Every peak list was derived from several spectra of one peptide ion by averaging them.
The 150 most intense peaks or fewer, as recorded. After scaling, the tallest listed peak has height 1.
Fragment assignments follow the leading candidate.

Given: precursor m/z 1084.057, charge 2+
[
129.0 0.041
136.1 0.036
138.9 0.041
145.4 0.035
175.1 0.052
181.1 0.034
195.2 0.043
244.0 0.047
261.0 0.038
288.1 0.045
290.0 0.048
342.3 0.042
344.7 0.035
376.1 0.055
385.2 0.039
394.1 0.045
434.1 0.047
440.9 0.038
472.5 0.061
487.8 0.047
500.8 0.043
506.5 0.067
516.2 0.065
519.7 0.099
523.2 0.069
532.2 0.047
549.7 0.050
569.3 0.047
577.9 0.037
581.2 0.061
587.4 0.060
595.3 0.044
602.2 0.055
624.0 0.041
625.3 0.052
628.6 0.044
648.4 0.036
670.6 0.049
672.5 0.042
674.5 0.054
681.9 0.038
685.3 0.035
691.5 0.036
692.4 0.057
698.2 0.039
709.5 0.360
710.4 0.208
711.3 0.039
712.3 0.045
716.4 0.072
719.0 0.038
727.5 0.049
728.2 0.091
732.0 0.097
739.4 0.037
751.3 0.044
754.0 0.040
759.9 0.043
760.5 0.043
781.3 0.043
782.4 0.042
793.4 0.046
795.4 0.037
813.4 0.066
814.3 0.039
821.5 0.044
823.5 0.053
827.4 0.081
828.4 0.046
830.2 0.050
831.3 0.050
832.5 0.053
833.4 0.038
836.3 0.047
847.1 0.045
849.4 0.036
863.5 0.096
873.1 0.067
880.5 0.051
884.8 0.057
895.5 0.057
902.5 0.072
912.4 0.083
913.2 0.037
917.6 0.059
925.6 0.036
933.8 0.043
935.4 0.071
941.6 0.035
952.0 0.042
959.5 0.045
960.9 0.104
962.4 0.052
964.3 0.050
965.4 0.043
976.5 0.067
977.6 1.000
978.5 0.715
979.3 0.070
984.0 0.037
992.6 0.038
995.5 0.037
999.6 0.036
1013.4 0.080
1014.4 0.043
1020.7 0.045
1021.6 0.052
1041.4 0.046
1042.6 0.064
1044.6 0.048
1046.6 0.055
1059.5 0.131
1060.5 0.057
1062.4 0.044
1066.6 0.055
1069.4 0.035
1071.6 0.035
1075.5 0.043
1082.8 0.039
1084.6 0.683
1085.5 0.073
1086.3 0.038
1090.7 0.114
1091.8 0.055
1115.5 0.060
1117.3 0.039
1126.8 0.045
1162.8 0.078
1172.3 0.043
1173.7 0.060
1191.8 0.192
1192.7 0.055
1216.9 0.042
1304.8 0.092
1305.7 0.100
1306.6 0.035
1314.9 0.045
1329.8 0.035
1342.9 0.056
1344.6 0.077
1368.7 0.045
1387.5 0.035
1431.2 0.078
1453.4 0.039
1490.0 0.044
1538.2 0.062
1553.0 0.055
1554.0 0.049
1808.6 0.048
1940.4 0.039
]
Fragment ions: y1 (175.1); y6-H2O (691.5); y6-NH3 (692.4); y6 (709.5); y6+i (710.4); b7 (716.4); y7 (823.5); b8 or y8-NH3 (863.5); y8 (880.5); b9 (976.5); y9 (977.6); y9+i (978.5); b10-H2O (1059.5); b10-H2O+i (1060.5); y10 (1090.7); y10+i (1091.8); y11 (1191.8); y11+i (1192.7); y12 (1304.8); b13 (1344.6); y14 (1553.0); y14+i (1554.0)
Possible sequences: {"LDAEGETM(ox)LTIPGNPPNLLR": 0.99}
Modifications: oxidation on M8
Chemical formula: C93H155N25O32S
Calculated mass: 2166.0991 Da
Bonds covered: 10 of 19

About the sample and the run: This sample is of Escherichia coli origin. The fragmentation method was HCD. Fragments were measured at unit resolution, so match them within 0.5 m/z.